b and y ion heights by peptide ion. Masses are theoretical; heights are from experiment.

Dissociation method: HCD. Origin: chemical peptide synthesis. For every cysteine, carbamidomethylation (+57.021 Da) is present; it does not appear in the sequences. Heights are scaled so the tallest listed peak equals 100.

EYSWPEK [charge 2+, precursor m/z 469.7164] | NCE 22
147.113; 5% y1+
276.155; 3% y2+
280.147; 1% y4++
293.113; 3% b2+
323.663; 5% y5++
373.208; 100% y3+
380.145; 1% b3+
405.195; 1% y6++
559.287; 13% y4+
646.320; 26% y5+
809.383; 1% y6+

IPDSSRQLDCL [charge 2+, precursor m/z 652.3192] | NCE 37
132.102; 22% y1+
292.133; 53% y2+
595.777; 62% y10++
978.467; 86% y8+
1012.506; 22% b9+
1093.494; 89% y9+
1190.547; 100% y10+

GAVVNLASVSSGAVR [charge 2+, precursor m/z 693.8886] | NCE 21
175.119; 18% y1+
228.134; 26% b3+
327.203; 29% b4+
489.278; 13% y5+
554.330; 23% b6+
576.310; 56% y6+
625.367; 20% b7+
675.378; 37% y7+
762.410; 60% y8+
811.467; 24% b9+
833.448; 100% y9+
898.499; 21% b10+
946.532; 29% y10+
1060.575; 57% y11+

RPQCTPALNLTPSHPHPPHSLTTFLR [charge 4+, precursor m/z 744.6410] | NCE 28
175.119; 3% y1+
322.153; 5% b5++
370.679; 4% b6++
406.198; 6% b7++
462.740; 10% b8++
487.775; 3% y8++
513.944; 2% y13+++
519.761; 25% b9++
525.268; 2% b14+++
536.319; 1% y4+
575.306; 22% y15+++
576.303; 24% b10++
584.827; 20% y10++
608.988; 8% y16+++
626.827; 15% b11++
643.298; 10% b5+
646.683; 2% y17+++
684.697; 3% y18+++
701.883; 11% y12++
722.392; 4% y19+++
770.413; 5% y13++
787.399; 4% b14++
811.388; 28% b7+
813.929; 4% y14++
837.483; 3% y7+
862.455; 100% y15++
904.455; 9% b16++
912.979; 29% y16++
924.472; 16% b8+
969.521; 10% y17++
1026.542; 11% y18++
1038.515; 18% b9+
1071.595; 3% y9+
1083.084; 3% y19++
1151.599; 4% b10+
1168.647; 10% y10+
1252.647; 4% b11+
1402.759; 3% y12+

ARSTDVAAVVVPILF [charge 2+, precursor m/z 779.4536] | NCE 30
166.086; 5% y1+
279.170; 35% y2+
351.182; 1% b7++
386.701; 13% b8++
392.254; 1% y3+
436.235; 39% b9++
485.769; 40% b10++
489.307; 56% y4+
531.252; 5% b5+
535.304; 17% b11++
583.830; 5% b12++
588.376; 7% y5+
630.321; 2% b6+
701.358; 3% b7+
772.395; 19% b8+
871.463; 33% b9+
970.532; 42% b10+
1069.600; 100% b11+
1279.737; 15% b13+
1392.821; 1% b14+

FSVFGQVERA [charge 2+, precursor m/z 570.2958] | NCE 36
235.108; 23% b2+
246.156; 10% y2+
334.176; 2% b3+
375.199; 7% y3+
403.711; 1% y7++
453.246; 1% y8++
474.267; 11% y4+
602.326; 10% y5+
659.347; 79% y6+
806.416; 100% y7+
905.484; 28% y8+
992.516; 21% y9+

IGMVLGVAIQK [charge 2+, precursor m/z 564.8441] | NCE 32
147.113; 6% y1+
171.113; 17% b2+
275.171; 22% y2+
302.153; 47% b3+
364.737; 2% y7++
388.255; 16% y3+
401.222; 20% b4+
414.271; 1% y8++
459.293; 21% y4+
514.306; 2% b5+
558.361; 9% y5+
571.327; 3% b6+
615.382; 86% y6+
728.466; 100% y7+
741.433; 4% b8+
827.535; 39% y8+
958.575; 11% y9+
1015.597; 43% y10+

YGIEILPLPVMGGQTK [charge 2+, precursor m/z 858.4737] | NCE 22
147.113; 1% y1+
221.092; 1% b2+
248.160; 1% y2+
334.176; 3% b3+
433.241; 1% y4+
463.219; 11% b4+
490.262; 2% y5+
514.284; 1% y10++
570.826; 1% y11++
576.303; 27% b5+
621.302; 2% y6+
689.387; 48% b6+
691.889; 2% y13++
748.431; 1% y14++
786.440; 1% b7+
817.424; 11% y8+
899.524; 6% b8+
930.508; 2% y9+
1027.560; 100% y10+
1095.645; 1% b10+
1140.645; 24% y11+
1253.729; 7% y12+
1382.771; 2% y13+